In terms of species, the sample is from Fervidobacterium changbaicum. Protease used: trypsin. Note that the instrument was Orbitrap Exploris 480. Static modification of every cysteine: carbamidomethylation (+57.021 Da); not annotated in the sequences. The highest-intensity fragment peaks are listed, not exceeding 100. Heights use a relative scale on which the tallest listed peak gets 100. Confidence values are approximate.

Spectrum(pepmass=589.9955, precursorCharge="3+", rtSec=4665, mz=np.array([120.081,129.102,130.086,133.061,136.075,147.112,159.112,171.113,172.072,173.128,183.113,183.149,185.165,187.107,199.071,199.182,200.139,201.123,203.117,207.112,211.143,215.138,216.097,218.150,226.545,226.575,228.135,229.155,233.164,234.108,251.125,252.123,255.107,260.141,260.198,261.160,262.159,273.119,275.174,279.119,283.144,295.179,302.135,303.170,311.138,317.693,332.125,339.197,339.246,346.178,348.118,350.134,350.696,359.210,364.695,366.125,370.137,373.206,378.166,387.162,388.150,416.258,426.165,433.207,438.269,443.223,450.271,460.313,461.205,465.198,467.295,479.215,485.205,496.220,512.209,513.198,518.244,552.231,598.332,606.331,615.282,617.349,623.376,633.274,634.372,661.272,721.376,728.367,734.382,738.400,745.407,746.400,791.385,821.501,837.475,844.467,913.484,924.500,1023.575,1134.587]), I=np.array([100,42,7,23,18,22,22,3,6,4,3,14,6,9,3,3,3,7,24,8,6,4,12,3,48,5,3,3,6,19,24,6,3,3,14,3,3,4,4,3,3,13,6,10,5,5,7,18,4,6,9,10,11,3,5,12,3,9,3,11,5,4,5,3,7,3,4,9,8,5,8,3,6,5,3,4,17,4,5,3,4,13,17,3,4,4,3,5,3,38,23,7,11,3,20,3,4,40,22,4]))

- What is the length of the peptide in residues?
  15 residues.

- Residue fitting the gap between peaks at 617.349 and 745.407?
  The gap amounts to 128.058; the matching residue is glutamine (Q) at residue mass 128.059.

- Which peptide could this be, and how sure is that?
  * FMKPIQVSVDYSLLK	0.99

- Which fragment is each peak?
  147.112: y1 +K
260.198: y2 +L
460.313: y4 +SL
623.376: y5 +Y
738.400: y6 +D
837.475: y7 +V
924.500: y8 +S
1023.575: y9 +V
279.119: b2 +FM
617.349: b5 +KPI
745.407: b6 +Q
373.206: b6(2+)
844.467: b7 +V
129.102: y1-18
130.086: y1-17
721.376: y6-17
1134.587: y10-17
728.367: b6-17
364.695: b6-17(2+)
913.484: b8-18
251.125: a2
159.112: VS-28 internal
173.128: SL-28 internal
183.113: SL-18 internal
183.149: PI-28 internal
187.107: VS internal
200.139: QV-28 internal
201.123: SL internal
211.143: PI internal
228.135: QV internal
260.141: MK internal
302.135: SVD internal
378.166: VDY internal
438.269: PIQV internal
465.198: SVDY internal
467.295: KPIQ internal
479.215: DYSL internal
120.081: immonium F
136.075: immonium Y